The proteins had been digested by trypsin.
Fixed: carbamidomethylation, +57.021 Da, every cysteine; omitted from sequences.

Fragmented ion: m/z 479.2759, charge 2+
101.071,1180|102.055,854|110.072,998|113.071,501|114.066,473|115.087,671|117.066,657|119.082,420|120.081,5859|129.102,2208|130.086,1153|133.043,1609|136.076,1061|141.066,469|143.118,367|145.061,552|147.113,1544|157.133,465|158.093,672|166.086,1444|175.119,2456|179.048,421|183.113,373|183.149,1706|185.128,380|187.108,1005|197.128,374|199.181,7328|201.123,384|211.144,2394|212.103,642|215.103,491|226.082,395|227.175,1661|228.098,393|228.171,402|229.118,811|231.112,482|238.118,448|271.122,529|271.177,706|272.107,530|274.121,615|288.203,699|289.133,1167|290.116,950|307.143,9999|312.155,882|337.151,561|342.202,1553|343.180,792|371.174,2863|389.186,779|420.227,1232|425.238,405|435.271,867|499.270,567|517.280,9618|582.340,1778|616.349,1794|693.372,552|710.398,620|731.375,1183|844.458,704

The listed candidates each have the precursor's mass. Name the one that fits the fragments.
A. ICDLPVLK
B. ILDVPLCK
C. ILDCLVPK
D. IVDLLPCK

Answer: B, ILDVPLCK. Series b and y, matched ions: 3 for A, 9 for B, 6 for C and 4 for D.

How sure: 99%
Marked peaks: 307.143 is y2, 517.280 is y4, 199.181 is a2, 371.174 is internal PLC, 211.144 is internal PL, 129.102 is y1-H2O, 616.349 is y5, 183.149 is internal PL-CO, 227.175 is b2, 133.043 is Imm-C(cam), 342.202 is b3, 147.113 is y1, 420.227 is y3, 731.375 is y6, 289.133 is y2-H2O, 130.086 is y1-NH3, 187.108 is internal DV-CO, 290.116 is y2-NH3, 312.155 is internal DVP, 229.118 is internal LD, 844.458 is y7, 274.121 is internal LC, 499.270 is y4-H2O, 215.103 is internal DV, 425.238 is internal LDVP, 201.123 is internal LD-CO, 197.128 is internal VP